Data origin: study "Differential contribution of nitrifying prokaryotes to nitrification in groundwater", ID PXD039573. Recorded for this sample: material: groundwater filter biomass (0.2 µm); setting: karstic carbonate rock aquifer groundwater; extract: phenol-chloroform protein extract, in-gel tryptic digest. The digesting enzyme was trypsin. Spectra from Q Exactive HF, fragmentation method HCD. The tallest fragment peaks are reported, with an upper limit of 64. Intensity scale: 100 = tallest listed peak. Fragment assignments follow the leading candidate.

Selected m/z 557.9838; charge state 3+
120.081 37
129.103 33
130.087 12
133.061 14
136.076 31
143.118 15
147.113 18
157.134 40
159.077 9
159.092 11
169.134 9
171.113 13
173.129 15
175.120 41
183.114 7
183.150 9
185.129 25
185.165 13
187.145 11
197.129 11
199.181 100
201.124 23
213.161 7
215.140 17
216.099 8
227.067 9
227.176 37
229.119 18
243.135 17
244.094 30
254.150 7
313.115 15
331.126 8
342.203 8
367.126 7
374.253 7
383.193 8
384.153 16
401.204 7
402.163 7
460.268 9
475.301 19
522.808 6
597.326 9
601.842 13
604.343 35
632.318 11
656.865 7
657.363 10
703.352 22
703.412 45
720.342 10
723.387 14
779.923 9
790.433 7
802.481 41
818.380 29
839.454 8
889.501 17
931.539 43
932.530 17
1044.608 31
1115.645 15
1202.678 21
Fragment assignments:
175.120  y1
374.253  y3
475.301  y4
604.343  y5
703.412  y6
802.481  y7
1044.608  y9
522.808  y9^2
1115.645  y10
1202.678  y11
601.842  y11^2
723.387  y13^2
779.923  y14^2
227.176  b2
342.203  b3
656.865  y12-18^2
657.363  y12-17^2
199.181  a2
157.134  int(AL-28)
159.077  int(SA)
185.129  int(AL)
201.124  int(LD-28)
215.140  int(LE-28)
216.099  int(QS)
229.119  int(LD)
243.135  int(LE)
244.094  int(DQ)
313.115  int(DQS-18)
331.126  int(DQS)
401.204  int(SALE)
402.163  int(DQSA)
Possible sequences:
* ILDQSALEVVETAKR (99%)
PTMs: none; Chemical formula: C72H126N20O25; Bonds covered: 12 of 14; Order taken from the database: L7-E8, A13-K14